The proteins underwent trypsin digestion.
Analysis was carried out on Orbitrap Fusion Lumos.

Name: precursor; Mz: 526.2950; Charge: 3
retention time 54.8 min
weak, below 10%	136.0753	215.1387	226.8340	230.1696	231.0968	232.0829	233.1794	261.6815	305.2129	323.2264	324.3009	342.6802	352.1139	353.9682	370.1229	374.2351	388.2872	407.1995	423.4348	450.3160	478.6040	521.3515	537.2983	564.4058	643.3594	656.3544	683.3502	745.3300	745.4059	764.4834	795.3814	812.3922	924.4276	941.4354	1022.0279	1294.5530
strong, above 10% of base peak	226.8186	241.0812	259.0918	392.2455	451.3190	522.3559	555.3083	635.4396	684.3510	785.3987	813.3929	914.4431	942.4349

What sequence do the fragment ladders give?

The uncharged mass of the precursor at m/z 526.2950 (3+) is 1575.863 Da.

y series (read from the C-terminus; start 19.018, water plus a proton):
y1 451.3190: +432.3012 = K(+304.21)
y2 522.3559: +71.0369 = A
y3 635.4396: +113.0837 = L/I
y4 764.4834: +129.0438 = E
From: last y ion; to: whole peptide (MH+); difference: 812.39 = a gap of unknown composition

b ions, from the N-terminus, starting at a proton (1.007):
b1 392.2455: +391.2382 = S with the terminal +304.21
b2 555.3083: +163.0628 = Y
b3 684.3510: +129.0427 = E
b4 813.3929: +129.0419 = E
b5 942.4349: +129.0420 = E
Interval from the last b ion to the full peptide (MH+ less H2O): 616.42 = a gap of unknown composition

Matched peptide: (+304.21)-SYEEELAK(+304.21). Calculated mass: 1575.864 Da. Telling L from I takes more than these masses.

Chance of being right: 0.99
What each peak is:
mz,ion
136.08,imm(Y)
231.10,int(EE-CO)
241.08,int(EE-H2O)
259.09,int(EE)
261.68,y2²⁺
305.21,whole tag
374.24,y4-NH3²⁺
392.25,b1
451.32,y1
522.36,y2
537.30,b2-H2O
555.31,b2
635.44,y3
656.35,a3
684.35,b3
764.48,y4
785.40,a4
795.38,b4-H2O
813.39,b4
914.44,a5
924.43,b5-H2O
942.43,b5